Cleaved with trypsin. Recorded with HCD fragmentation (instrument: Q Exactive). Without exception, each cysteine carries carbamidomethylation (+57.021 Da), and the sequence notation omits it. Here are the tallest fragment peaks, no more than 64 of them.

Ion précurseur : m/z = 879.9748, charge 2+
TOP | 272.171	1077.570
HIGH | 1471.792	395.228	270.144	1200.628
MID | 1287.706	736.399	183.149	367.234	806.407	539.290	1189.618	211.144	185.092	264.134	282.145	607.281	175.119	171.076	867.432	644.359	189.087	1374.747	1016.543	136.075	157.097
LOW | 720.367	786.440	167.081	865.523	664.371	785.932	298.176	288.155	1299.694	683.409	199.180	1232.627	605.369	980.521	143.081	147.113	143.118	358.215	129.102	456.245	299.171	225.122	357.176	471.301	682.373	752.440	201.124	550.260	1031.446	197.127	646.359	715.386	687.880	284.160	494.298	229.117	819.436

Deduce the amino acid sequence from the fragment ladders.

The precursor is at m/z 879.9748, its charge is 2+, and its neutral mass is 1757.935 Da.

Take water plus a proton (19.018) as the start and read the y series from the C-terminus:
y1 175.119: +156.101 = R
y2 272.171: +97.052 = P
y4 550.260: +278.089 = a gap that could be D + Y, or F + M, or M + M(+15.99)
y5 607.281: +57.021 = G
y6 720.367: +113.086 = L/I
y7 867.432: +147.065 = F
y8 980.521: +113.089 = L/I
y9 1077.570: +97.049 = P
y11 1287.706: +210.136 = a gap that could be L/I + P
y12 1374.747: +87.041 = S
y13 1471.792: +97.045 = P
Delta mass, final y ion to intact peptide (MH+): 287.15 = a gap that could be M + R

The b ladder begins at 1.007 (a proton) and is read from the N-terminus:
b2 189.087: +188.080 = a gap that could be G + M, or S + T
b3 288.155: +99.068 = V
b(n) 682.373: +394.218 = a gap of unknown composition

From these steps alone: [188.080]VPS[210.136]PLFLG[278.089]PR. L stands for leucine or isoleucine, which have the same mass.

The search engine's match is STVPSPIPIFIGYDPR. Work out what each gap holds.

188.080 = ST (calculated 188.080)
210.136 = PI (calculated 210.137)
278.089 = YD (calculated 278.090)
Peptide mass: 1757.935 Da (calculated).

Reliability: secure
Matched peaks:
mz,ion
136.075,Imm-Y
157.097,int. PS-CO
167.081,int. PS-H2O
171.076,b2-H2O
175.119,y1
183.149,int. PI-CO
185.092,int. PS
189.087,b2
197.127,int. VP
201.124,int. TV
211.144,int. PI
264.134,int. PSP-H2O
270.144,b3-H2O
272.171,y2
282.145,int. PSP
284.160,int. VPS
288.155,b3
298.176,int. TVP
395.228,int. PSPI
539.290,y9(2+)
550.260,y4
605.369,int. PSPIPI
607.281,y5
644.359,y11(2+)
664.371,b7-H2O
682.373,b7
687.880,y12(2+)
720.367,y6
736.399,y13(2+)
785.932,y14(2+)
786.440,y14(2+) isotope
867.432,y7
980.521,y8
1077.570,y9
1287.706,y11
1374.747,y12
1471.792,y13